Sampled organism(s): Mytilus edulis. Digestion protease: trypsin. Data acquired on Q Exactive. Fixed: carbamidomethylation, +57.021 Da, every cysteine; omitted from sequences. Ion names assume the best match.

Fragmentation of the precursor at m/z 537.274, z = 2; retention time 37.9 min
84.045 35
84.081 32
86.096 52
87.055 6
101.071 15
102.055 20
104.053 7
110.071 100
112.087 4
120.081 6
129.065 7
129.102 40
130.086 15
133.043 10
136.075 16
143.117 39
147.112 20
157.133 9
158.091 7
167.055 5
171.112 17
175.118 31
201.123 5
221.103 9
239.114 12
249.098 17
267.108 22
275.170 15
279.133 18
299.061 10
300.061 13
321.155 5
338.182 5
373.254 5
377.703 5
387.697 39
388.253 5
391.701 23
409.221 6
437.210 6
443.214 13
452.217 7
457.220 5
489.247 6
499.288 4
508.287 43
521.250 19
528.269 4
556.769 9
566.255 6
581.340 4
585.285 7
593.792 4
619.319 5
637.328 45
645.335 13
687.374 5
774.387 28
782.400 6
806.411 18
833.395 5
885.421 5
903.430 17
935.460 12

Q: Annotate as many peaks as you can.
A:
175.118,y1
338.182,y2
508.287,y4
637.328,y5
774.387,y6
387.697,y6(2+)
903.430,y7
452.217,y7(2+)
171.112,b2
437.210,b4
566.255,b5
158.091,y1-NH3
321.155,y2-NH3
619.319,y5-H2O
885.421,y7-H2O
443.214,y7-H2O(2+)
143.117,a2
409.221,a4
528.269,precursor-H2O(2+)
239.114,int EH-CO
249.098,int EH-H2O
267.108,int EH
84.045,imm(E-H2O)
86.096,imm(L/I)
102.055,imm(E)
110.071,imm(H)
112.087,imm(R-NH3)
136.075,imm(Y)

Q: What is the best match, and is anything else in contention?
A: GLEHEGLYR
Match confidence: 99%
Competing matches: -

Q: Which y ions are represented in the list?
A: y1, y2, y4, y5, y6 and y7.

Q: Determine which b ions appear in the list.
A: b2, b4 and b5.

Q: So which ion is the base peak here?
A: m/z 110.071 is assigned as imm(H), that is, the immonium ion of histidine.

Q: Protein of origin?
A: Beta-chimaerin (MEDL_15846, A0A8S3R277), residues 319 to 327.